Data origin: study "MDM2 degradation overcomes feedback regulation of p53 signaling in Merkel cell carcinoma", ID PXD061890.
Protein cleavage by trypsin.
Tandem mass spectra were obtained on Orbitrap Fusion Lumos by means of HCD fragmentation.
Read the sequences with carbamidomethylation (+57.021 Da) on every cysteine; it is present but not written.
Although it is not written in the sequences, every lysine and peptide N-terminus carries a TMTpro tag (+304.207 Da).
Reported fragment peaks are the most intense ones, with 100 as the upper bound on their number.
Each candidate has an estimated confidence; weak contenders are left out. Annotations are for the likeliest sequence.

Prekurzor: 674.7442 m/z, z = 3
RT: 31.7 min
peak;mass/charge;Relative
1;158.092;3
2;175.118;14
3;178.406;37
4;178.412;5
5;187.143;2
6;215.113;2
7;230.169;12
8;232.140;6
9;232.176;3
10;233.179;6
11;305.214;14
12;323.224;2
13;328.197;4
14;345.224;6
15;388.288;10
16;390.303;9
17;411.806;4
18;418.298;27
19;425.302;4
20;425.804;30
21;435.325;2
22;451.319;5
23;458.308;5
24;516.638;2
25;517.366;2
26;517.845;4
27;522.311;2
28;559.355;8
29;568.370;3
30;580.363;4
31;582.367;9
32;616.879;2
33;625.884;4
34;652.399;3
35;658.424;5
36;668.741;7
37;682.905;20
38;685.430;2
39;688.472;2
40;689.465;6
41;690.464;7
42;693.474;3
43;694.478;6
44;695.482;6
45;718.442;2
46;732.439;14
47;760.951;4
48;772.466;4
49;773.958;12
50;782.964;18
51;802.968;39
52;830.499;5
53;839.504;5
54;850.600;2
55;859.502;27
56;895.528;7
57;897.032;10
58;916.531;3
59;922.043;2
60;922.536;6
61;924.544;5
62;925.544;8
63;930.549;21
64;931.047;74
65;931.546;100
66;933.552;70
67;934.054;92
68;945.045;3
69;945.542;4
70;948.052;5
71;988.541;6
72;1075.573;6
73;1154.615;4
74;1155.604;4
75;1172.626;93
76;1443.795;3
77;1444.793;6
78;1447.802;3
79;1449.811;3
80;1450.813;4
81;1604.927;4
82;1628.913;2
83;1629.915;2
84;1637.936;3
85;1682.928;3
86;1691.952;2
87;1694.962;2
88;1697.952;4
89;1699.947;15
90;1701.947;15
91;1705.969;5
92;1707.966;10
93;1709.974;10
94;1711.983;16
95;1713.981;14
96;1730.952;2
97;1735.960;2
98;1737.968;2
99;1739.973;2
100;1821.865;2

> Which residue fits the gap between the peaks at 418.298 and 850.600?
Taking the difference yields 432.302, in agreement with lysine (K) with a TMTpro tag, residue mass 432.302.

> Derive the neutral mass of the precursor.
The m/z less the proton mass (1.00728), all multiplied by 3, is 2021.211 Da.

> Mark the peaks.
158.092: y1-NH3+
175.118: y1+
215.113: y2-NH3+
232.140: y2+
305.214: intact tag
328.197: y3-NH3+
345.224: y3+
390.303: a1+
418.298: b1+
425.804: b2++
458.308: y4+
517.845: b4++
559.355: y5+
582.367: b5++
616.879: b6-H2O++
625.884: b6++
658.424: y6+
668.741: precursor-H2O+++
682.905: b7++
732.439: b8++
772.466: y7+
773.958: b9-H2O++
782.964: b9++
802.968: y12++
830.499: b10-H2O++
839.504: b10++
850.600: b2+
859.502: y8+
988.541: y9+
1075.573: y10+
1154.615: y11-H2O+
1155.604: y11-NH3+
1172.626: y11+
1604.927: y12+

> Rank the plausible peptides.
- IKPSESNVTILGR, probability 99%

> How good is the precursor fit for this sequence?
The expected m/z is 674.7449, making the error -1.1 ppm.

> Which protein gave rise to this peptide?
Polycomb protein EED (EED, O75530), residues 343 to 355.

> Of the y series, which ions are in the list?
y1, y2, y3, y4, y5, y6, y7, y8, y9, y10, y11 and y12.

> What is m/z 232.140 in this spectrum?
m/z 232.140 = y2+; the last 2 residues (GR), charge 1+.